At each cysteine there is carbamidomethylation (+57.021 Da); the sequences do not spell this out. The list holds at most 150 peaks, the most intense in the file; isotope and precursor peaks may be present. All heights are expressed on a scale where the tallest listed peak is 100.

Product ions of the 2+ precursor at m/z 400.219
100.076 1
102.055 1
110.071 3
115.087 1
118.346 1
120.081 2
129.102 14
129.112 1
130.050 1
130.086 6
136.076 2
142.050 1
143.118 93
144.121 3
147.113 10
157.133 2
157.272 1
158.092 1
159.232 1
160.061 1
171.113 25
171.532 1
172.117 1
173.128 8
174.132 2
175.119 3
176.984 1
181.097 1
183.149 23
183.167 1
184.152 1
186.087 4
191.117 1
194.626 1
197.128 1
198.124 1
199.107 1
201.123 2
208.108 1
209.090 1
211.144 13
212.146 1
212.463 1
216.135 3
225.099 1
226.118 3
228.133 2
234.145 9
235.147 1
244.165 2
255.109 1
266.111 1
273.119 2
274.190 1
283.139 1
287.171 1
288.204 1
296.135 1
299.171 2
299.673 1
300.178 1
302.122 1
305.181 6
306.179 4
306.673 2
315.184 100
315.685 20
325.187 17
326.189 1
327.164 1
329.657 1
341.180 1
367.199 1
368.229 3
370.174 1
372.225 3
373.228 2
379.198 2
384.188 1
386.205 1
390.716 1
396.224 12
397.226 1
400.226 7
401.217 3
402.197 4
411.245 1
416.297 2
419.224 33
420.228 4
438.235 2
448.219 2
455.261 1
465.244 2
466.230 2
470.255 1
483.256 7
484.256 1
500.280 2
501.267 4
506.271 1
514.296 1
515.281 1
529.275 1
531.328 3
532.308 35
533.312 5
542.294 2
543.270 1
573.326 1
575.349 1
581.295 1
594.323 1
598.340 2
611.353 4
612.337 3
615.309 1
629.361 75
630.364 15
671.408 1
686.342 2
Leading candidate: VAAGQEPK
Estimated probability: 0.65
Could also be: GAVAEGPAK (prob. 0.15)
Observed mass: 798.423 Da
Fragment annotation (top candidate): 102.055 = immonium E; 129.102 = y1-H2O; 130.086 = y1-NH3; 143.118 = a2; 144.121 = a2 13C; 147.113 = y1; 171.113 = b2; 172.117 = b2 13C; 244.165 = y2; 299.171 = b4; 483.256 = y4-H2O; 484.256 = y4-H2O 13C; 501.267 = y4
Probably co-isolated: AVPLNASK (2+), giving 234.145 = y2; 305.181 = y3; 419.224 = y4; 532.308 = y5; 629.361 = y6

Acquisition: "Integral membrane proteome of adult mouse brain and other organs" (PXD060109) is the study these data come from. Source species: Mus musculus. Cleaved with trypsin.